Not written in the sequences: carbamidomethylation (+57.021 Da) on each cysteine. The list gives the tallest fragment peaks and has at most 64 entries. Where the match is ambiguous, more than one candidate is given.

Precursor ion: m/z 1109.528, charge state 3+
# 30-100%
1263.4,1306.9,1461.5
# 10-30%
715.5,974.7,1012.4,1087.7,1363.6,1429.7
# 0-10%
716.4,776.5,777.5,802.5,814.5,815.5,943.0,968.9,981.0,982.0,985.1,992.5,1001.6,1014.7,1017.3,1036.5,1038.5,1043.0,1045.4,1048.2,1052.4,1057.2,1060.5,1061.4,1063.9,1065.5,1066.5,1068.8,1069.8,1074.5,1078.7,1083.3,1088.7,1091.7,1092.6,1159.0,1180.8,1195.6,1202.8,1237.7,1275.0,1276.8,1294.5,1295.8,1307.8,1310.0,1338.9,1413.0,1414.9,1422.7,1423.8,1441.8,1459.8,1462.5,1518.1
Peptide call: YELPVISPIDDKGVFTEEGGQFEGM[+15.9949]FYDK
P(correct): 90%
Modified residues: oxidation on M25
Formula: C152H220N32O50S
Share of listed intensity explained: 56%
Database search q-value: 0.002
Organism: Staphylococcus aureus
Precursor neutral mass: 3325.562 Da
Stretches of unproven order: Y1-L3, P4-V5, P8-D11, K12-E17, G20-Q21, F22-E23, G24-K29
Matched peaks: y(26)++ at 1461.5; y(23)++ at 1306.9; y(22)++ at 1263.4; y(27)+++ or b(9) at 1012.4; y(26)+++ at 974.7; y(24)++ at 1363.6; b(6) at 715.5; y(19)-H2O++ at 1091.7; y(10) at 1237.7; y(6) at 776.5; y(11) at 1294.5; y(8) at 1052.4; y(12) at 1423.8; b(7) at 802.5; b(6) 13C at 716.4; y(18)++ at 1043.0; y(6) 13C at 777.5

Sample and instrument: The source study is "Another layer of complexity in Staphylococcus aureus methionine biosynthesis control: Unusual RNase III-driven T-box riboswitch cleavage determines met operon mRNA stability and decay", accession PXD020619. The sample was prepared from Staphylococcus aureus subsp. aureus str. Newman. Conditions of this sample: strain: Newman; material: cells; medium: chemically defined medium without methionine; treatment: methionine addition after methionine deprivation; dose: 10 mM methionine; time: 60 min after methionine addition; method: Orbitrap Elite, label-free. Enzyme: trypsin. The technique used to fragment the peptides was CID. Fragment masses are of low resolution, good to about 0.5 m/z.